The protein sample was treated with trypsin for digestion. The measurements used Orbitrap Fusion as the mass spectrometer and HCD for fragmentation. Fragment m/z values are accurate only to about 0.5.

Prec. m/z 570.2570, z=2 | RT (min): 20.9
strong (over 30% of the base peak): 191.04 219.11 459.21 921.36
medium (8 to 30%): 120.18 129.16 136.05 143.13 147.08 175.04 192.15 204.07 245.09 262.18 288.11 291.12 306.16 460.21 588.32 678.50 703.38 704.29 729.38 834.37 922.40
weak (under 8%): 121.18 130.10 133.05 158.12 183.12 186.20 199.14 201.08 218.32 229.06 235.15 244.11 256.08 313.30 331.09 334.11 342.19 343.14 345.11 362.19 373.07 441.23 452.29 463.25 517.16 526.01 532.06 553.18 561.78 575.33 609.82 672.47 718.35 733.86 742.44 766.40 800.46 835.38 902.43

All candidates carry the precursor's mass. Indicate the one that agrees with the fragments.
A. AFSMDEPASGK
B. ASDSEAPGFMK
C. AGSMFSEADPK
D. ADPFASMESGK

A. Matches (b and y ions) = 11 for A, 1 for B, 3 for C and 3 for D.

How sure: confident, 99%
Ions assigned: y1 = 147.08, y2 = 204.07, y3 = 291.12, y4 = 362.19, y5 = 459.21, y6 = 588.32, y7 = 703.38, y8 = 834.37, y9 = 921.36, b2 = 219.11, b3 = 306.16, y1-H2O = 129.16, y2-H2O = 186.20, y4-NH3 = 345.11, y5-H2O = 441.23, b2-H2O = 201.08, b3-H2O = 288.11, a2 = 191.04, F immonium = 120.18, y5 isotope = 460.21, y7 isotope = 704.29, y8 isotope = 835.38, y9 isotope = 922.40